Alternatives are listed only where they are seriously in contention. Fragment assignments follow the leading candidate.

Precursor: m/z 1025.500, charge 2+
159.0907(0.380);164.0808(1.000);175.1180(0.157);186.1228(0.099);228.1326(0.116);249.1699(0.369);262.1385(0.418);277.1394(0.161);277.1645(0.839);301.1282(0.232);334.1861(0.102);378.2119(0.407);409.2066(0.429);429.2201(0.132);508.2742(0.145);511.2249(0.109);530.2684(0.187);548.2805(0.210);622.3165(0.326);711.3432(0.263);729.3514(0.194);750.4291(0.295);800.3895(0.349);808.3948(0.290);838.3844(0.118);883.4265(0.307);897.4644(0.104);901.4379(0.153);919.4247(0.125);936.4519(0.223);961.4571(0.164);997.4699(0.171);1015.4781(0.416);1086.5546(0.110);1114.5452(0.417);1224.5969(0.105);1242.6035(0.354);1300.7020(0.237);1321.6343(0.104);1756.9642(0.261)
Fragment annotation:
* 159.09 = immonium W
* 164.08 = b_1
* 228.13 = internal VQ
* 249.17 = a_2
* 262.14 = y_2
* 277.16 = b_2
* 301.13 = internal WN
* 378.21 = b_3
* 409.21 = y_3
* 508.27 = y_4
* 548.28 = b_5-H2O
* 622.32 = y_5
* 711.34 = b_6-H2O
* 729.35 = b_6
* 800.39 = b_7
* 808.39 = y_6
* 883.43 = b_8-H2O
* 901.44 = b_8
* 919.42 = y_7-NH3
* 936.45 = y_7
* 997.47 = b_9-H2O
* 1015.48 = b_9
* 1086.55 = a_10
* 1114.55 = b_10
* 1224.60 = b_11-H2O
* 1242.60 = b_11
Call: (+26)-HLTSTYATNVQWNVFDK (prob. 85%)
Modifications: an acetaldehyde adduct on the N-terminus
Matched intensity: 79%
Cleavages seen: 13 of 16
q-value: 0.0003

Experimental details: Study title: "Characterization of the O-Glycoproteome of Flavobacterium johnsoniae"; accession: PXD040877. Source organism: Flavobacterium johnsoniae UW101. Sample conditions: strain: UW101; material: soluble fraction; extract: SDS-PAGE gel bands, trypsin digest. Enzyme: trypsin. What were the spectra measured on? Orbitrap Fusion Lumos.